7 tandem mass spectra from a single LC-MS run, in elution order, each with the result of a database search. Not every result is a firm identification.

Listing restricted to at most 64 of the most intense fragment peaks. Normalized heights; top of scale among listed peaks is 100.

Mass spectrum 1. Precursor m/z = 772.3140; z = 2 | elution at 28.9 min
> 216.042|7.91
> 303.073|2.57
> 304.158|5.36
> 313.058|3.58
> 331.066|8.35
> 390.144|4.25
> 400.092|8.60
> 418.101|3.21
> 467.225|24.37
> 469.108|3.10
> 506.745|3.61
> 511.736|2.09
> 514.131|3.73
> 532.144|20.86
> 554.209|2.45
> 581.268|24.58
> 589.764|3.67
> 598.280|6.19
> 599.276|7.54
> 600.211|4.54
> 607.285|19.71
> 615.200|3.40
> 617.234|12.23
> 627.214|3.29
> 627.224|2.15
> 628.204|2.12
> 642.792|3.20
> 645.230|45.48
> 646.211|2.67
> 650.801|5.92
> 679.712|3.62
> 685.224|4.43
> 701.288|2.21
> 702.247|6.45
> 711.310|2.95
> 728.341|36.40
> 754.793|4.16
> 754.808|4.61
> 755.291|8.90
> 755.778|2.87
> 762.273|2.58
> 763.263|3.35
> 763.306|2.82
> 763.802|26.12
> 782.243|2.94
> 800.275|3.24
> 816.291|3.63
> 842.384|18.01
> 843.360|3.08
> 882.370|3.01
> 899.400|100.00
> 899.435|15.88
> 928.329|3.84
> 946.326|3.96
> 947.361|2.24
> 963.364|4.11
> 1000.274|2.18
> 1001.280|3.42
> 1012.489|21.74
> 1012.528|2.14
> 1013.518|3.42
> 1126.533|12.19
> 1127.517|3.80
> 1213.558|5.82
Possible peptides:
* Y(ph)SSNLGNFNYER [confident]
Calculated monoisotopic mass: 1542.6140 Da
Interpreted peaks:
> 216.042|7.91 <a1>
> 303.073|2.57 <a2>
> 304.158|5.36 <y2>
> 313.058|3.58 <b2-18>
> 331.066|8.35 <b2>
> 390.144|4.25 <?>
> 400.092|8.60 <b3-18>
> 418.101|3.21 <b3>
> 467.225|24.37 <y3>
> 469.108|3.10 <?>
> 506.745|3.61 <y8^2>
> 511.736|2.09 <?>
> 514.131|3.73 <b4-18>
> 532.144|20.86 <b4>
> 554.209|2.45 <?>
> 581.268|24.58 <y4>
> 589.764|3.67 <?>
> 598.280|6.19 <y10-18^2>
> 599.276|7.54 <?>
> 600.211|4.54 <?>
> 607.285|19.71 <y10^2>
> 615.200|3.40 <?>
> 617.234|12.23 <a5>
> 627.214|3.29 <b5-18>
> 627.224|2.15 <?>
> 628.204|2.12 <b5-17>
> 642.792|3.20 <?>
> 645.230|45.48 <b5>
> 646.211|2.67 <?>
> 650.801|5.92 <y11^2>
> 679.712|3.62 <?>
> 685.224|4.43 <b6-17>
> 701.288|2.21 <?>
> 702.247|6.45 <b6>
> 711.310|2.95 <y5-17>
> 728.341|36.40 <y5>
> 754.793|4.16 <?>
> 754.808|4.61 <?>
> 755.291|8.90 <?>
> 755.778|2.87 <?>
> 762.273|2.58 <?>
> 763.263|3.35 <?>
> 763.306|2.82 <p-18^2>
> 763.802|26.12 <p-17^2>
> 782.243|2.94 <?>
> 800.275|3.24 <?>
> 816.291|3.63 <b7>
> 842.384|18.01 <y6>
> 843.360|3.08 <?>
> 882.370|3.01 <y7-17>
> 899.400|100.00 <y7>
> 899.435|15.88 <?>
> 928.329|3.84 <?>
> 946.326|3.96 <b8-17>
> 947.361|2.24 <?>
> 963.364|4.11 <b8>
> 1000.274|2.18 <?>
> 1001.280|3.42 <?>
> 1012.489|21.74 <y8>
> 1012.528|2.14 <?>
> 1013.518|3.42 <?>
> 1126.533|12.19 <y9>
> 1127.517|3.80 <?>
> 1213.558|5.82 <y10>

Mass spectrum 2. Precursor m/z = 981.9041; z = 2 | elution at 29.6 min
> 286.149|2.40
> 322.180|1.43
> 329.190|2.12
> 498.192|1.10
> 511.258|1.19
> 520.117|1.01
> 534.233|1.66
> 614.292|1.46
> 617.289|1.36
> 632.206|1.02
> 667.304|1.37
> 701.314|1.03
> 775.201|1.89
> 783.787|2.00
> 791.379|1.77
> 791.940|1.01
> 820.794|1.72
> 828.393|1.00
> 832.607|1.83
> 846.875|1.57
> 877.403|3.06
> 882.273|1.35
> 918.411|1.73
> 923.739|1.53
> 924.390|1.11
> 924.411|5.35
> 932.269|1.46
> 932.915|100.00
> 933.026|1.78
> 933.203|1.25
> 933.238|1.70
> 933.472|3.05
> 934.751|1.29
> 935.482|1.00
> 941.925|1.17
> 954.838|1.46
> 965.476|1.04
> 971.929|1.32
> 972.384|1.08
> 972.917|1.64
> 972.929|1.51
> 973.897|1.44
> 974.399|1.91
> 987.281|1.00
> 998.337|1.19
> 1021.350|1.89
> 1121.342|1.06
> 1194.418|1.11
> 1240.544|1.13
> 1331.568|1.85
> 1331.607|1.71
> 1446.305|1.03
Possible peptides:
* (ac)-S(ph)GDHLHNDSQIEADFR [fairly confident]
Calculated monoisotopic mass: 1961.7905 Da
From protein: DNA topoisomerase 1 (TOP1, P11387)
Interpreted peaks:
> 286.149|2.40 <?>
> 322.180|1.43 <?>
> 329.190|2.12 <?>
> 498.192|1.10 <?>
> 511.258|1.19 <?>
> 520.117|1.01 <?>
> 534.233|1.66 <b5-98>
> 614.292|1.46 <?>
> 617.289|1.36 <?>
> 632.206|1.02 <b5>
> 667.304|1.37 <?>
> 701.314|1.03 <?>
> 775.201|1.89 <?>
> 783.787|2.00 <?>
> 791.379|1.77 <y13^2>
> 791.940|1.01 <?>
> 820.794|1.72 <?>
> 828.393|1.00 <?>
> 832.607|1.83 <?>
> 846.875|1.57 <?>
> 877.403|3.06 <y15^2>
> 882.273|1.35 <?>
> 918.411|1.73 <?>
> 923.739|1.53 <?>
> 924.390|1.11 <?>
> 924.411|5.35 <?>
> 932.269|1.46 <?>
> 932.915|100.00 <p-98^2>
> 933.026|1.78 <?>
> 933.203|1.25 <?>
> 933.238|1.70 <?>
> 933.472|3.05 <?>
> 934.751|1.29 <?>
> 935.482|1.00 <?>
> 941.925|1.17 <?>
> 954.838|1.46 <?>
> 965.476|1.04 <y8>
> 971.929|1.32 <?>
> 972.384|1.08 <?>
> 972.917|1.64 <?>
> 972.929|1.51 <?>
> 973.897|1.44 <?>
> 974.399|1.91 <?>
> 987.281|1.00 <?>
> 998.337|1.19 <b8>
> 1021.350|1.89 <?>
> 1121.342|1.06 <?>
> 1194.418|1.11 <?>
> 1240.544|1.13 <?>
> 1331.568|1.85 <?>
> 1331.607|1.71 <y11>
> 1446.305|1.03 <?>

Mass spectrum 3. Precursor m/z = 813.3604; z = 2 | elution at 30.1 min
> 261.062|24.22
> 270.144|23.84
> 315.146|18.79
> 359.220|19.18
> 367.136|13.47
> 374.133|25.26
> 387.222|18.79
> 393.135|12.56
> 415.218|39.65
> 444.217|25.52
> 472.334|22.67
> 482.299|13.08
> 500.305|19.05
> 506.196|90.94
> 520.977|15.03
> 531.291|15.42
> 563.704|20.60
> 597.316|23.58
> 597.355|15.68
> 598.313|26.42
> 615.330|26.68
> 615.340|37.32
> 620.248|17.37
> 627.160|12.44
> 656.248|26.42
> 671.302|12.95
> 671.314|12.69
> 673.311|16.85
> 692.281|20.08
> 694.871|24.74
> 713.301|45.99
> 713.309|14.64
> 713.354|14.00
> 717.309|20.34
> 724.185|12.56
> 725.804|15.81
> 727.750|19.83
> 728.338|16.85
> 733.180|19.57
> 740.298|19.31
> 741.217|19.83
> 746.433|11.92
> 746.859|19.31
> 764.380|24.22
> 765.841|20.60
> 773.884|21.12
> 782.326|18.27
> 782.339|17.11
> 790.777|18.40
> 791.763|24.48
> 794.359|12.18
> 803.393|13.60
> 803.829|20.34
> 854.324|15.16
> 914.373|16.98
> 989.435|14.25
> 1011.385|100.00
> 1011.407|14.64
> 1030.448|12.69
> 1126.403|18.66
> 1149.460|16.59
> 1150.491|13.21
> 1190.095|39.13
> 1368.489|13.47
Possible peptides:
* TVSVLDPY(ph)Y(ph)RPR [fairly confident]
Calculated monoisotopic mass: 1624.7052 Da
From protein: Dual specificity testis-specific protein kinase 2 (TESK2, Q96S53)
Interpreted peaks:
> 261.062|24.22 <?>
> 270.144|23.84 <b3-18>
> 315.146|18.79 <?>
> 359.220|19.18 <?>
> 367.136|13.47 <?>
> 374.133|25.26 <?>
> 387.222|18.79 <b4>
> 393.135|12.56 <?>
> 415.218|39.65 <int(SVLD)>
> 444.217|25.52 <?>
> 472.334|22.67 <?>
> 482.299|13.08 <b5-18>
> 500.305|19.05 <b5>
> 506.196|90.94 <y6^2>
> 520.977|15.03 <?>
> 531.291|15.42 <?>
> 563.704|20.60 <y7^2>
> 597.316|23.58 <b6-18>
> 597.355|15.68 <?>
> 598.313|26.42 <?>
> 615.330|26.68 <b6>
> 615.340|37.32 <?>
> 620.248|17.37 <y8^2>
> 627.160|12.44 <?>
> 656.248|26.42 <?>
> 671.302|12.95 <y4>
> 671.314|12.69 <?>
> 673.311|16.85 <?>
> 692.281|20.08 <?>
> 694.871|24.74 <?>
> 713.301|45.99 <y10^2>
> 713.309|14.64 <?>
> 713.354|14.00 <?>
> 717.309|20.34 <b11-18^2>
> 724.185|12.56 <?>
> 725.804|15.81 <?>
> 727.750|19.83 <?>
> 728.338|16.85 <?>
> 733.180|19.57 <?>
> 740.298|19.31 <?>
> 741.217|19.83 <?>
> 746.433|11.92 <?>
> 746.859|19.31 <?>
> 764.380|24.22 <p-98^2>
> 765.841|20.60 <?>
> 773.884|21.12 <?>
> 782.326|18.27 <?>
> 782.339|17.11 <?>
> 790.777|18.40 <?>
> 791.763|24.48 <?>
> 794.359|12.18 <?>
> 803.393|13.60 <?>
> 803.829|20.34 <?>
> 854.324|15.16 <?>
> 914.373|16.98 <?>
> 989.435|14.25 <?>
> 1011.385|100.00 <y6>
> 1011.407|14.64 <?>
> 1030.448|12.69 <?>
> 1126.403|18.66 <y7>
> 1149.460|16.59 <?>
> 1150.491|13.21 <?>
> 1190.095|39.13 <?>
> 1368.489|13.47 <?>

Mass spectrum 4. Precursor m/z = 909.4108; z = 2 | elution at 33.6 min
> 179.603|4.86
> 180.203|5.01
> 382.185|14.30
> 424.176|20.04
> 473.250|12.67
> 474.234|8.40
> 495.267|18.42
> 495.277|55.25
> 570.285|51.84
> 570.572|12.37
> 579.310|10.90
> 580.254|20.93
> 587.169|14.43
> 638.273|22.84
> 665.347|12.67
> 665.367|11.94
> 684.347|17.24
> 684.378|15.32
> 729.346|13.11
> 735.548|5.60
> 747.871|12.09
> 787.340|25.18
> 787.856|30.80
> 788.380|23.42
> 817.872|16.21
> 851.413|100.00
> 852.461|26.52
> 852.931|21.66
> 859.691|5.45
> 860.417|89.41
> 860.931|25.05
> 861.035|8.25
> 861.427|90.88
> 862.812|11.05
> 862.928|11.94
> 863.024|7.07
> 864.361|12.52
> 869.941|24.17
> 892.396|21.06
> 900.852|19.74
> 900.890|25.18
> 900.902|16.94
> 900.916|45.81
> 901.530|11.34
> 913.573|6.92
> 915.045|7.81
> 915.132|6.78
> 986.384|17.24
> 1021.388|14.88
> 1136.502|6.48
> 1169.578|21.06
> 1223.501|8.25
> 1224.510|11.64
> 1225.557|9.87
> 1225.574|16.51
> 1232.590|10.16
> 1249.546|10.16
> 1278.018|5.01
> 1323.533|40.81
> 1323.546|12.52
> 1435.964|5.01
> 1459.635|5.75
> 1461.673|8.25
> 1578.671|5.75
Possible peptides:
* LMHLTS(ph)EELNPNPDK [tentative]
* LMHLT(ph)SEELNPNPDK [tentative]
Positional isomers that this scan does not fully resolve.
From protein: NudC domain-containing protein 1 (NUDCD1, Q96RS6)
Interpreted peaks (best match):
> 179.603|4.86 <?>
> 180.203|5.01 <?>
> 382.185|14.30 <b3>
> 424.176|20.04 <?>
> 473.250|12.67 <?>
> 474.234|8.40 <?>
> 495.267|18.42 <?>
> 495.277|55.25 <b4>
> 570.285|51.84 <y5>
> 570.572|12.37 <?>
> 579.310|10.90 <?>
> 580.254|20.93 <?>
> 587.169|14.43 <?>
> 638.273|22.84 <?>
> 665.347|12.67 <b6-98>
> 665.367|11.94 <?>
> 684.347|17.24 <?>
> 684.378|15.32 <?>
> 729.346|13.11 <?>
> 735.548|5.60 <?>
> 747.871|12.09 <?>
> 787.340|25.18 <y13^2>
> 787.856|30.80 <?>
> 788.380|23.42 <?>
> 817.872|16.21 <?>
> 851.413|100.00 <?>
> 852.461|26.52 <?>
> 852.931|21.66 <?>
> 859.691|5.45 <?>
> 860.417|89.41 <p-98^2>
> 860.931|25.05 <?>
> 861.035|8.25 <?>
> 861.427|90.88 <?>
> 862.812|11.05 <?>
> 862.928|11.94 <?>
> 863.024|7.07 <?>
> 864.361|12.52 <?>
> 869.941|24.17 <?>
> 892.396|21.06 <?>
> 900.852|19.74 <?>
> 900.890|25.18 <?>
> 900.902|16.94 <p-17^2>
> 900.916|45.81 <?>
> 901.530|11.34 <?>
> 913.573|6.92 <?>
> 915.045|7.81 <?>
> 915.132|6.78 <?>
> 986.384|17.24 <?>
> 1021.388|14.88 <b8>
> 1136.502|6.48 <?>
> 1169.578|21.06 <?>
> 1223.501|8.25 <?>
> 1224.510|11.64 <?>
> 1225.557|9.87 <?>
> 1225.574|16.51 <y11-98>
> 1232.590|10.16 <?>
> 1249.546|10.16 <?>
> 1278.018|5.01 <?>
> 1323.533|40.81 <?>
> 1323.546|12.52 <y11>
> 1435.964|5.01 <?>
> 1459.635|5.75 <b12>
> 1461.673|8.25 <?>
> 1578.671|5.75 <?>

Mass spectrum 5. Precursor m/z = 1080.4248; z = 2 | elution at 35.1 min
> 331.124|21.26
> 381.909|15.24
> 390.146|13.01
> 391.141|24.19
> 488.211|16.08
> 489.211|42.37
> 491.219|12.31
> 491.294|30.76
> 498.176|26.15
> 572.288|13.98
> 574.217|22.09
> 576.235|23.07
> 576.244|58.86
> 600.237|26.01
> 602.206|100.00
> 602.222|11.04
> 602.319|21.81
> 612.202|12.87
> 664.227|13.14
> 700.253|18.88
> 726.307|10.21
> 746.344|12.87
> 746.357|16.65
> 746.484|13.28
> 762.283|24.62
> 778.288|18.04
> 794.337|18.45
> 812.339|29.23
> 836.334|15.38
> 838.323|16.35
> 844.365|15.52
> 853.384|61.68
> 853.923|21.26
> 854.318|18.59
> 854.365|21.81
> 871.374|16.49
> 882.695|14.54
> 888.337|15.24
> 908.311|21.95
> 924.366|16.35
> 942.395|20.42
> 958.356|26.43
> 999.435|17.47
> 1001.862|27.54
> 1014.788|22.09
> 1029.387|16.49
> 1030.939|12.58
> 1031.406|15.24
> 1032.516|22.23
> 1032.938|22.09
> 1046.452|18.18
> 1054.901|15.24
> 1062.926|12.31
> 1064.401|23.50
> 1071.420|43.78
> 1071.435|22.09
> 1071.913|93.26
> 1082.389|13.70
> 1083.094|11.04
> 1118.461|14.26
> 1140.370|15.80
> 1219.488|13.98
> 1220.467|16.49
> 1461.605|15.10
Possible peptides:
* DEENNPLET(ph)EYGLSVY(ph)K [leaning]
* DEENNPLETEY(ph)GLSVY(ph)K [doubtful]
Positional isomers that this scan does not fully resolve.
From protein: DNA replication licensing factor MCM3 (MCM3, P25205)
Interpreted peaks (best match):
> 331.124|21.26 <?>
> 381.909|15.24 <?>
> 390.146|13.01 <y2>
> 391.141|24.19 <?>
> 488.211|16.08 <?>
> 489.211|42.37 <y3>
> 491.219|12.31 <?>
> 491.294|30.76 <?>
> 498.176|26.15 <?>
> 572.288|13.98 <?>
> 574.217|22.09 <?>
> 576.235|23.07 <?>
> 576.244|58.86 <y4>
> 600.237|26.01 <?>
> 602.206|100.00 <b5>
> 602.222|11.04 <?>
> 602.319|21.81 <?>
> 612.202|12.87 <?>
> 664.227|13.14 <?>
> 700.253|18.88 <?>
> 726.307|10.21 <?>
> 746.344|12.87 <y6>
> 746.357|16.65 <?>
> 746.484|13.28 <?>
> 762.283|24.62 <?>
> 778.288|18.04 <?>
> 794.337|18.45 <b7-18>
> 812.339|29.23 <b7>
> 836.334|15.38 <?>
> 838.323|16.35 <?>
> 844.365|15.52 <?>
> 853.384|61.68 <?>
> 853.923|21.26 <?>
> 854.318|18.59 <?>
> 854.365|21.81 <?>
> 871.374|16.49 <?>
> 882.695|14.54 <?>
> 888.337|15.24 <?>
> 908.311|21.95 <?>
> 924.366|16.35 <b8-17>
> 942.395|20.42 <?>
> 958.356|26.43 <?>
> 999.435|17.47 <?>
> 1001.862|27.54 <?>
> 1014.788|22.09 <?>
> 1029.387|16.49 <?>
> 1030.939|12.58 <?>
> 1031.406|15.24 <?>
> 1032.516|22.23 <?>
> 1032.938|22.09 <?>
> 1046.452|18.18 <?>
> 1054.901|15.24 <?>
> 1062.926|12.31 <?>
> 1064.401|23.50 <?>
> 1071.420|43.78 <p-18^2>
> 1071.435|22.09 <?>
> 1071.913|93.26 <p-17^2>
> 1082.389|13.70 <?>
> 1083.094|11.04 <?>
> 1118.461|14.26 <?>
> 1140.370|15.80 <?>
> 1219.488|13.98 <y9>
> 1220.467|16.49 <?>
> 1461.605|15.10 <y11>

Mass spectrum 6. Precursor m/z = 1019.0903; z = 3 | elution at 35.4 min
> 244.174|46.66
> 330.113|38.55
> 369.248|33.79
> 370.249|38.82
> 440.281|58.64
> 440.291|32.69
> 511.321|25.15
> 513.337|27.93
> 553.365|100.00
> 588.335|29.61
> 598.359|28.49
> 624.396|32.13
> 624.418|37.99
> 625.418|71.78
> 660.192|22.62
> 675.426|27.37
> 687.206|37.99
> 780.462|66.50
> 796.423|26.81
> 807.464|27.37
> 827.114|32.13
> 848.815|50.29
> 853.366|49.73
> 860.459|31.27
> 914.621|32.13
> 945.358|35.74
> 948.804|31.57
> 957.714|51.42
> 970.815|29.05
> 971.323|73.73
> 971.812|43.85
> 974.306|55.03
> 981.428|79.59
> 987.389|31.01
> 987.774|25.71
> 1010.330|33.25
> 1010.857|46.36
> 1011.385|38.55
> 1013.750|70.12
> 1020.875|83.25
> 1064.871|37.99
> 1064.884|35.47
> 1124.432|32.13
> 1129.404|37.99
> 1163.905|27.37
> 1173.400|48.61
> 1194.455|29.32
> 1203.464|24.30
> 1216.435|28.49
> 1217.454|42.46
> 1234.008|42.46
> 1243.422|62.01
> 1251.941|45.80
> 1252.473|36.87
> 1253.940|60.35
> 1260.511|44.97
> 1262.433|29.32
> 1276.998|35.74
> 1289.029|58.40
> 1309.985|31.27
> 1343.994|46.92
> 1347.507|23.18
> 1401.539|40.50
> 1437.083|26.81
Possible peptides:
* LAALALASSENSSS(ph)T(ph)PEEC(cam)EEMSEKPK [doubtful]
* LAALALASSENSS(ph)ST(ph)PEEC(cam)EEMSEKPK [doubtful]
* LAALALASSENS(ph)SST(ph)PEEC(cam)EEMSEKPK [doubtful]
* LAALALASSENSS(ph)S(ph)TPEEC(cam)EEMSEKPK [doubtful]
Positional isomers that this scan does not fully resolve.
Interpreted peaks (best match):
> 244.174|46.66 <?>
> 330.113|38.55 <?>
> 369.248|33.79 <b4>
> 370.249|38.82 <?>
> 440.281|58.64 <?>
> 440.291|32.69 <b5>
> 511.321|25.15 <?>
> 513.337|27.93 <?>
> 553.365|100.00 <b6>
> 588.335|29.61 <y5>
> 598.359|28.49 <?>
> 624.396|32.13 <?>
> 624.418|37.99 <b7>
> 625.418|71.78 <?>
> 660.192|22.62 <?>
> 675.426|27.37 <?>
> 687.206|37.99 <?>
> 780.462|66.50 <b9-18>
> 796.423|26.81 <?>
> 807.464|27.37 <?>
> 827.114|32.13 <?>
> 848.815|50.29 <?>
> 853.366|49.73 <?>
> 860.459|31.27 <?>
> 914.621|32.13 <?>
> 945.358|35.74 <?>
> 948.804|31.57 <?>
> 957.714|51.42 <y25^3>
> 970.815|29.05 <?>
> 971.323|73.73 <?>
> 971.812|43.85 <?>
> 974.306|55.03 <?>
> 981.428|79.59 <?>
> 987.389|31.01 <?>
> 987.774|25.71 <?>
> 1010.330|33.25 <?>
> 1010.857|46.36 <?>
> 1011.385|38.55 <?>
> 1013.750|70.12 <?>
> 1020.875|83.25 <?>
> 1064.871|37.99 <?>
> 1064.884|35.47 <y17^2>
> 1124.432|32.13 <?>
> 1129.404|37.99 <y18^2>
> 1163.905|27.37 <y19-18^2>
> 1173.400|48.61 <?>
> 1194.455|29.32 <?>
> 1203.464|24.30 <?>
> 1216.435|28.49 <y20^2>
> 1217.454|42.46 <?>
> 1234.008|42.46 <?>
> 1243.422|62.01 <y21-17^2>
> 1251.941|45.80 <y21^2>
> 1252.473|36.87 <?>
> 1253.940|60.35 <?>
> 1260.511|44.97 <?>
> 1262.433|29.32 <?>
> 1276.998|35.74 <?>
> 1289.029|58.40 <?>
> 1309.985|31.27 <?>
> 1343.994|46.92 <y23^2>
> 1347.507|23.18 <?>
> 1401.539|40.50 <?>
> 1437.083|26.81 <?>

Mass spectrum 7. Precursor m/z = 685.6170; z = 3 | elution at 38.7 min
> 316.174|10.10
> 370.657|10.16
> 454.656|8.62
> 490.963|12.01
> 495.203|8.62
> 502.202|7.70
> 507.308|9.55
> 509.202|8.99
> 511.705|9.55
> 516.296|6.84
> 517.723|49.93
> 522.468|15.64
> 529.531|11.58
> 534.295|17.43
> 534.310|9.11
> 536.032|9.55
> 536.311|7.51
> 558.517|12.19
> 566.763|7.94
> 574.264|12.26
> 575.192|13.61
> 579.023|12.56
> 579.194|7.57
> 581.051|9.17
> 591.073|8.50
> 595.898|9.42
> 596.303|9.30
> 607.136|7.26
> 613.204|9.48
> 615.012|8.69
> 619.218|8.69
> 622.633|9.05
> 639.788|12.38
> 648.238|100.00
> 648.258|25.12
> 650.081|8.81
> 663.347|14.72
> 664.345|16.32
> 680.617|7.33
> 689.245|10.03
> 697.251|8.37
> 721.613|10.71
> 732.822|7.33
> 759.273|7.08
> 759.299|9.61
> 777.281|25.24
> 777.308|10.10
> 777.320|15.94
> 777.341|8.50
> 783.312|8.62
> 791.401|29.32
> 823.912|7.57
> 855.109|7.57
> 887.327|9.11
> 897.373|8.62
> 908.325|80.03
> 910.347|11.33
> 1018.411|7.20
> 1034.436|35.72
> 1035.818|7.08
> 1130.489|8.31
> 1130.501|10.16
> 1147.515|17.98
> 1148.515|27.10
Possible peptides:
* HPVSLEQY(ph)LMEGSY(ph)NK [confident]
Calculated monoisotopic mass: 2053.8258 Da
From protein: 26S proteasome non-ATPase regulatory subunit 8 (PSMD8, P48556)
Interpreted peaks:
> 316.174|10.10 <b3-18>
> 370.657|10.16 <?>
> 454.656|8.62 <y7^2>
> 490.963|12.01 <?>
> 495.203|8.62 <?>
> 502.202|7.70 <y8-18^2>
> 507.308|9.55 <?>
> 509.202|8.99 <b8-17^2>
> 511.705|9.55 <?>
> 516.296|6.84 <b5-18>
> 517.723|49.93 <b8^2>
> 522.468|15.64 <?>
> 529.531|11.58 <?>
> 534.295|17.43 <?>
> 534.310|9.11 <b5>
> 536.032|9.55 <?>
> 536.311|7.51 <?>
> 558.517|12.19 <?>
> 566.763|7.94 <?>
> 574.264|12.26 <b9^2>
> 575.192|13.61 <?>
> 579.023|12.56 <?>
> 579.194|7.57 <?>
> 581.051|9.17 <?>
> 591.073|8.50 <?>
> 595.898|9.42 <?>
> 596.303|9.30 <?>
> 607.136|7.26 <?>
> 613.204|9.48 <?>
> 615.012|8.69 <?>
> 619.218|8.69 <?>
> 622.633|9.05 <?>
> 639.788|12.38 <b10^2>
> 648.238|100.00 <y5>
> 648.258|25.12 <?>
> 650.081|8.81 <?>
> 663.347|14.72 <b6>
> 664.345|16.32 <?>
> 680.617|7.33 <?>
> 689.245|10.03 <?>
> 697.251|8.37 <?>
> 721.613|10.71 <?>
> 732.822|7.33 <b12^2>
> 759.273|7.08 <y6-18>
> 759.299|9.61 <?>
> 777.281|25.24 <y6>
> 777.308|10.10 <?>
> 777.320|15.94 <?>
> 777.341|8.50 <?>
> 783.312|8.62 <?>
> 791.401|29.32 <b7>
> 823.912|7.57 <?>
> 855.109|7.57 <?>
> 887.327|9.11 <?>
> 897.373|8.62 <?>
> 908.325|80.03 <y7>
> 910.347|11.33 <?>
> 1018.411|7.20 <?>
> 1034.436|35.72 <b8>
> 1035.818|7.08 <?>
> 1130.489|8.31 <b9-17>
> 1130.501|10.16 <?>
> 1147.515|17.98 <b9>
> 1148.515|27.10 <?>

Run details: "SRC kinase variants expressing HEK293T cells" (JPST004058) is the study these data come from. Organism(s): Homo sapiens. The protease used was trypsin.